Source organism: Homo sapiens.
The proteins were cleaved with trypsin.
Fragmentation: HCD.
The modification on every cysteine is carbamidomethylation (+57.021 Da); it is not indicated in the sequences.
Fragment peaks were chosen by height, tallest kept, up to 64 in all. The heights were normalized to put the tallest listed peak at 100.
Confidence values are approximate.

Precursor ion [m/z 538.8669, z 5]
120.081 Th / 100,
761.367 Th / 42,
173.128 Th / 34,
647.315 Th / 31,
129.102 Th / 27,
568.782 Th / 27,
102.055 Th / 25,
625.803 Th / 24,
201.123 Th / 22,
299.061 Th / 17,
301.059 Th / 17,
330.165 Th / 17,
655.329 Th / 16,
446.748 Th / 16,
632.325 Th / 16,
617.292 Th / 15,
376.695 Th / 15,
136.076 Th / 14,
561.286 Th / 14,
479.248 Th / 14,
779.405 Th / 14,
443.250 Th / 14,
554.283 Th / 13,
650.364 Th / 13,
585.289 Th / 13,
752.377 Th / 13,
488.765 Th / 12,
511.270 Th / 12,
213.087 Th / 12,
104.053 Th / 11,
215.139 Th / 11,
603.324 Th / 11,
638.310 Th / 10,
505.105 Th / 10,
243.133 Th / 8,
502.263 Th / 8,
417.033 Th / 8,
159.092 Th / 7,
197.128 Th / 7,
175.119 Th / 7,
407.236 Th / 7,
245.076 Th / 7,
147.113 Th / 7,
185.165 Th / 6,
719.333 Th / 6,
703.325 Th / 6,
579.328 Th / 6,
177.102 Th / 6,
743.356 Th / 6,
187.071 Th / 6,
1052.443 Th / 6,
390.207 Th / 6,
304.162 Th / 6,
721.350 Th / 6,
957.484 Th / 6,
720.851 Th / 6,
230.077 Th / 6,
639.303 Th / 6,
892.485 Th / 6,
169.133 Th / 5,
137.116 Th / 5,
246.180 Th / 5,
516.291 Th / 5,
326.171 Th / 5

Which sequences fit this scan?
IKTADRQYMEGFNDELEAFKER
Estimated confidence: confident, 98%

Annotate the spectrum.
102.055 [imm E], 104.053 [imm M], 120.081 [imm F], 136.076 [imm Y], 175.119 [y1], 187.071 [int AD], 215.139 [int EL-28], 230.077 [int ND], 243.133 [int EL], 245.076 [int DE], 304.162 [y2], 390.207 [y6^2], 407.236 [b7^2], 446.748 [y7^2], 488.765 [b8^2], 502.263 [y8-18^2], 511.270 [y8^2], 554.283 [b9^2], 568.782 [y9^2], 579.328 [y4], 617.292 [y10-17^2], 625.803 [y10^2], 638.310 [b11-18^2], 647.315 [b11^2], 650.364 [y5], 719.333 [y12-17^2], 720.851 [b12^2], 721.350 [b12^2+i], 779.405 [y6], 892.485 [y7]

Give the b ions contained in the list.
b7, b8, b9, b11 and b12.

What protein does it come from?
Hsp90 co-chaperone Cdc37 (CDC37, Q16543), residues 241 to 262.

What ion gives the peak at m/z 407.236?
m/z 407.236, ion b7^2, the first 7 residues (IKTADRQ), charge 2+.